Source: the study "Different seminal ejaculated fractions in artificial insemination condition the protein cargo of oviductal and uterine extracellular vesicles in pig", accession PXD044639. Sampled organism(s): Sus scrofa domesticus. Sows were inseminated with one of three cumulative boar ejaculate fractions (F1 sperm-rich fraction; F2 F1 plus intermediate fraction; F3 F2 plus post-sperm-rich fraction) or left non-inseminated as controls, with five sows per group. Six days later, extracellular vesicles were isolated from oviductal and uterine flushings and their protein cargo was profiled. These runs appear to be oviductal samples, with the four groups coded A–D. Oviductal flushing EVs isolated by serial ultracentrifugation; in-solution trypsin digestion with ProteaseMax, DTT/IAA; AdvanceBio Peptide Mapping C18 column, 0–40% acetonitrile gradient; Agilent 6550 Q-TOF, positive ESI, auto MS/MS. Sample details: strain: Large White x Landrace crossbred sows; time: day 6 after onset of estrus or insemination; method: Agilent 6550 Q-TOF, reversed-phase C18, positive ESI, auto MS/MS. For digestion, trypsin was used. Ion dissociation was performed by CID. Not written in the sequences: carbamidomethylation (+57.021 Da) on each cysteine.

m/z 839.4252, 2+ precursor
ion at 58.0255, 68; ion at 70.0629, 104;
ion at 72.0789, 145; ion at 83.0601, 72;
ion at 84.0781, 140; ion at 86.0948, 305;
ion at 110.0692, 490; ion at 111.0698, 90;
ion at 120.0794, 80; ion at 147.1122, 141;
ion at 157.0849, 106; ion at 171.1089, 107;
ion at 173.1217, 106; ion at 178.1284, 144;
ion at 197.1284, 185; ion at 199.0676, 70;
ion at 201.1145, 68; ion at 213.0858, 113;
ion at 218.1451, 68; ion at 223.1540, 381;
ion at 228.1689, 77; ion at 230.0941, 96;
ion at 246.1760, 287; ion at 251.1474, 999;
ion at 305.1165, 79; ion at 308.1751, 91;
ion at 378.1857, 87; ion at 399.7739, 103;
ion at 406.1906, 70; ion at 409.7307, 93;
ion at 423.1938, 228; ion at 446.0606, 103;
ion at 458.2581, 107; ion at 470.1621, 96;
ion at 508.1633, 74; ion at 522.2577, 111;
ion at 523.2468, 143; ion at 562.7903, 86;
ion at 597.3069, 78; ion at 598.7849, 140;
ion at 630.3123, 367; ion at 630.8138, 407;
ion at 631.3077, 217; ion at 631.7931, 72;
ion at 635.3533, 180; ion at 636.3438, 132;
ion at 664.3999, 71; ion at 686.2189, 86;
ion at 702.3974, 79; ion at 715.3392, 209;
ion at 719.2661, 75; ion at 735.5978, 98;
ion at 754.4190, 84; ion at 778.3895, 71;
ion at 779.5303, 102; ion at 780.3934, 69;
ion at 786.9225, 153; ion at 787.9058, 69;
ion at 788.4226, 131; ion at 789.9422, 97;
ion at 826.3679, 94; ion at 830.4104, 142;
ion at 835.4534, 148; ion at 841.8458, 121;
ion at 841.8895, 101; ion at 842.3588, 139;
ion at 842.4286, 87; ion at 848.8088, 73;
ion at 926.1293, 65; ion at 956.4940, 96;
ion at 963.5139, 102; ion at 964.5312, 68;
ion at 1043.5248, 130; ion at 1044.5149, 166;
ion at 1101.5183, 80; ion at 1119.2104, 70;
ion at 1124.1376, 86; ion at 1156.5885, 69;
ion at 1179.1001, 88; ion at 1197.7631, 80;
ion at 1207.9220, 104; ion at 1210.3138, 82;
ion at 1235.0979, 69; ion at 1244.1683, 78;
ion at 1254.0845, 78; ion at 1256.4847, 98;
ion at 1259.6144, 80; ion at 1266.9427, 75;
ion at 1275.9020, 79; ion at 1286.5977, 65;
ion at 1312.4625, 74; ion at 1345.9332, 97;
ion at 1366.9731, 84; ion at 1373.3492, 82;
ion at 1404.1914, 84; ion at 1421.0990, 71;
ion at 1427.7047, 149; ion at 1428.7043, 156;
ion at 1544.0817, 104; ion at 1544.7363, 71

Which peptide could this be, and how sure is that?
HLGDVISIQPCPDVK
Est. probability: 0.99

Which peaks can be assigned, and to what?
| m/z | ion |
|---|---|
| 251.1474 | b2 |
| 110.0692 | imm. H |
| 223.1540 | a2 |
| 86.0948 | imm. L/I |
| 246.1760 | y2 |
| 423.1938 | b4 |
| 715.3392 | y6 |
| 635.3533 | b6 |
| 1428.7043 | y13 isotope |
| 1427.7047 | y13 |
| 835.4534 | b8 |
| 72.0789 | imm. V |
| 830.4104 | precursor-18^2+ |
| 147.1122 | y1 |
| 1043.5248 | y9 |
| 522.2577 | b5 |
| 458.2581 | y4 |
| 70.0629 | imm. P |
| 963.5139 | b9 |
| 956.4940 | y8 |
| 826.3679 | y7-17 |
| 308.1751 | b3 |
| 228.1689 | y2-18 |
| 1156.5885 | y10 |

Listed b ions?
b2, b3, b4, b5, b6, b8 and b9.

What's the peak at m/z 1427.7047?
The signal at m/z 1427.7047 is annotated y13: the last 13 residues (GDVISIQPCPDVK), charge 1+.

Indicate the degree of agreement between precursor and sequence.
Calc. m/z 839.4351, error -11.8 ppm.

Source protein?
Transitional endoplasmic reticulum ATPase (VCP, P03974), residues 95 to 109; it is shared, with other genes numbering 15.